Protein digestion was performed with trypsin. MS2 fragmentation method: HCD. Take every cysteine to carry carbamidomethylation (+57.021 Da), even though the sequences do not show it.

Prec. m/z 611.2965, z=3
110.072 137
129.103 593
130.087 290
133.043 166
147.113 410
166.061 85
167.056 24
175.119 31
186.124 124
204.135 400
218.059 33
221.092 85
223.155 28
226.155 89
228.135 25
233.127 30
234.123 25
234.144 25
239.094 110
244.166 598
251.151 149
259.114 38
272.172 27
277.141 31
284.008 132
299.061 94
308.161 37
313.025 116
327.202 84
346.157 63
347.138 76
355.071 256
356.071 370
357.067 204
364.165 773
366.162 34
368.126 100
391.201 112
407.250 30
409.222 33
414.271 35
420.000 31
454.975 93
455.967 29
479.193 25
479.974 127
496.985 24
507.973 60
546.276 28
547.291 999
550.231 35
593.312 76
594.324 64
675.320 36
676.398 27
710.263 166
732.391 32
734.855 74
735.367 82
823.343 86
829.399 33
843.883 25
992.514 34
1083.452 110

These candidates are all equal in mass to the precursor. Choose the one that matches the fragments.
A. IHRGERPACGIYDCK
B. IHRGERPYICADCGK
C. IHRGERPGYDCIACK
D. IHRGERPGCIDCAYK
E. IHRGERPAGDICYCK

It's B: IHRGERPYICADCGK.

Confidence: 0.99
Peaks accounted for:
mz,ion
110.072,imm. H
129.103,y1-H2O
130.087,y1-NH3
133.043,imm. C(cam)
147.113,y1
186.124,y2-H2O
204.135,y2
223.155,a2
251.151,b2
346.157,y3-H2O
347.138,y3-NH3
364.165,y3
407.250,b3
479.193,y4
550.231,y5
593.312,b5
710.263,y6
732.391,b6-NH3
734.855,b12^2
823.343,y7
992.514,b8-NH3
1083.452,y9